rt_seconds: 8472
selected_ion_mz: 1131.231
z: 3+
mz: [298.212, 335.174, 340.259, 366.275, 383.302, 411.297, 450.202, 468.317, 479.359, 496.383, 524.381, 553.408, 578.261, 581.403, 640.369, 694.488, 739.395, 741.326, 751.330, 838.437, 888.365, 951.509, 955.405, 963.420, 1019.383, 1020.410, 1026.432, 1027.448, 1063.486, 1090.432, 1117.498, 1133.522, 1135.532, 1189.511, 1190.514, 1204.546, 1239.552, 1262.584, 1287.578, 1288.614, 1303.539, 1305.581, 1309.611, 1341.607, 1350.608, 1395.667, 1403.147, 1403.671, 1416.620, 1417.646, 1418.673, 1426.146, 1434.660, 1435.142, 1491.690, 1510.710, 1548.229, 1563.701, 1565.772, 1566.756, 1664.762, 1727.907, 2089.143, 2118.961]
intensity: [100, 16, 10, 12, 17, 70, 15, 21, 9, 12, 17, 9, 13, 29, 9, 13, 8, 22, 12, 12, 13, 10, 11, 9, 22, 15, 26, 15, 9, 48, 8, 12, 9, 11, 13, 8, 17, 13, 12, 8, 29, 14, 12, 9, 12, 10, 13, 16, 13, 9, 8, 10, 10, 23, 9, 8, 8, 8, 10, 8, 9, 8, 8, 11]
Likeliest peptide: ALLLLGLSSGPDHPDVAATFINVAMM(+15.99)YQDMGK (95%)
Modifications: oxidation on M26; Molecular formula: C150H239N37O46S3; Cleavages seen: 18 of 31; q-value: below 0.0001; Observed mass: 3390.671 Da
Fragment matches: b3 (298.21), b4 (411.30), y9 (1090.43), b6 (581.40), y11 (1303.54), y6 (741.33), y8 (1019.38), b5 (524.38), a4 (383.30), y11-CH4SO (1239.55), y3 (335.17), y4 (450.20), y5 (578.26), y23²⁺ (1262.58), y10 isotope (1190.51), b7 (694.49), y12 (1416.62), y7 (888.37), a5 (496.38), y10 (1189.51), y8-CH4SO (955.41), y27²⁺ (1434.66), y27-NH3²⁺ (1426.15), int(LLL) (340.26), a6 (553.41), y14 (1664.76), b21 (2089.14), b18 (1727.91), y13 (1563.70)

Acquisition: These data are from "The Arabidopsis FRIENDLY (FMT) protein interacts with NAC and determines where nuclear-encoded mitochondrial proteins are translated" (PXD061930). Sample: Arabidopsis thaliana. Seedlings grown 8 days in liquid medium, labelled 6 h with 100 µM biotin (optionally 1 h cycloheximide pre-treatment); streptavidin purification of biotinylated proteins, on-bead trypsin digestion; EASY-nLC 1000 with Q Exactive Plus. Recorded for this sample: material: seedlings; time: 8 days growth, 6 h biotin labelling; medium: liquid medium; extract: streptavidin-purified biotinylated proteins, on-bead trypsin digest. The proteins had been digested by trypsin. Tandem mass spectra were obtained on Q Exactive Plus.